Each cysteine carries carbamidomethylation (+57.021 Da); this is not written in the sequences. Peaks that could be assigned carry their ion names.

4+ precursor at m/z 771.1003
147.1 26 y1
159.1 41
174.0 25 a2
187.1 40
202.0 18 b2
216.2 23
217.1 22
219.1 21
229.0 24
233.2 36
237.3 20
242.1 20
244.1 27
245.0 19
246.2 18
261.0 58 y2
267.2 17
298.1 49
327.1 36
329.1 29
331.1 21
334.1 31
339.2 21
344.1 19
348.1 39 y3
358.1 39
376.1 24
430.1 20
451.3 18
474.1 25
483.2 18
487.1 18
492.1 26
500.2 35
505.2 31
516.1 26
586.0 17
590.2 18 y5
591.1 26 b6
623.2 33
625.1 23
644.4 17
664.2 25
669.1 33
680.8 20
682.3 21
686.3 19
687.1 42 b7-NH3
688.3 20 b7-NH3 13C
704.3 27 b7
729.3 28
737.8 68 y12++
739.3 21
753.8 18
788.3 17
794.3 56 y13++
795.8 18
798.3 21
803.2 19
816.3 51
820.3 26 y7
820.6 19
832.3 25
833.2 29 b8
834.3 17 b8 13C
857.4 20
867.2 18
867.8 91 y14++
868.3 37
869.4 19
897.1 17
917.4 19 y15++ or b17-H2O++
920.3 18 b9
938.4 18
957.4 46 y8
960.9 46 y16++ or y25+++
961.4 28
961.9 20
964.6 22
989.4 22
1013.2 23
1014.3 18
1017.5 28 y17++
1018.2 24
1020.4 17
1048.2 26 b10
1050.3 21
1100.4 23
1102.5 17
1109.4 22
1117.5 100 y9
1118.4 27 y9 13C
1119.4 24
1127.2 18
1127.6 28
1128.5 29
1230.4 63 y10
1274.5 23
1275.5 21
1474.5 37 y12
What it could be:
  NSGDGCLESQLSVFLDEICHETELSNK (prob. 99%)
Modifications: only the fixed ones
Chemical formula: C127H201N35O50S2
Monoisotopic mass: 3080.3703 Da
Precursor error: +0.6 ppm
Explained intensity: 36%
Backbone bonds with an ion: 17 of 26
Observed mass: 3080.372 Da
Residues whose order the peaks leave open: N1-S2, G3-C6, L11-V13, D16-E17, E21-T22, E23-L24

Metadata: The proteins had been digested by trypsin. Fragmentation = HCD. Fragment tolerance: 0.5 m/z.